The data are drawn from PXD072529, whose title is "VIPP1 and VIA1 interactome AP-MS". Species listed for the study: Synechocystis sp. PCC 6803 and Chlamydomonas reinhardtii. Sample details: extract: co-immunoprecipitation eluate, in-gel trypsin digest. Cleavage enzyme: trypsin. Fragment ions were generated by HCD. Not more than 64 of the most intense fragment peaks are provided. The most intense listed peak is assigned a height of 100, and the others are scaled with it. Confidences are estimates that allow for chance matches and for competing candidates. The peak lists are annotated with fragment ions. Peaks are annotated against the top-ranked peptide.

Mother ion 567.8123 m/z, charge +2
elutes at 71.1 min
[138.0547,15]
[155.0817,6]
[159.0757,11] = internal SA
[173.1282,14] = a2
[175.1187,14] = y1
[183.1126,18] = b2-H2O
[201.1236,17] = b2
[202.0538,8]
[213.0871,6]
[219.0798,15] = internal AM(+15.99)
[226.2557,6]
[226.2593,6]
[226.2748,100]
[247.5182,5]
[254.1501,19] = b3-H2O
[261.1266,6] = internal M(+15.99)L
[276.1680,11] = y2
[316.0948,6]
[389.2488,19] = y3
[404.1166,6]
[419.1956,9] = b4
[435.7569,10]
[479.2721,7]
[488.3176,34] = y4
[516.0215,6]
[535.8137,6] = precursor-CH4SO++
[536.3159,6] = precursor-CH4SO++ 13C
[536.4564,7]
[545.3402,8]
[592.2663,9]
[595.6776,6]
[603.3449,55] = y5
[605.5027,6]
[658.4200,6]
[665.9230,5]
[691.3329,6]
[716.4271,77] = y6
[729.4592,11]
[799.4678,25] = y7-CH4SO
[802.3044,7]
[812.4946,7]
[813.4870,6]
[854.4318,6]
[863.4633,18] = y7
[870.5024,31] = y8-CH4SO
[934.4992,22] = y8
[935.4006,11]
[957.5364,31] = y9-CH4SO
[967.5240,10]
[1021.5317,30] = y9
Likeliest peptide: LSAM(+15.99)LDVLTR
Conf.: secure
Chemical formula: C48H87N13O16S | Calculated monoisotopic mass: 1133.6114 Da | Error: -1.2 ppm | Intensity explained: 62% | Bond coverage: 9 of 9 | Protein: Uridine 5'-monophosphate synthase (CHLRE_01g048950v5, A0A2K3E7W9) | Residues: 204-213 | Measured neutral mass: 1133.610 Da | Order taken from the database: none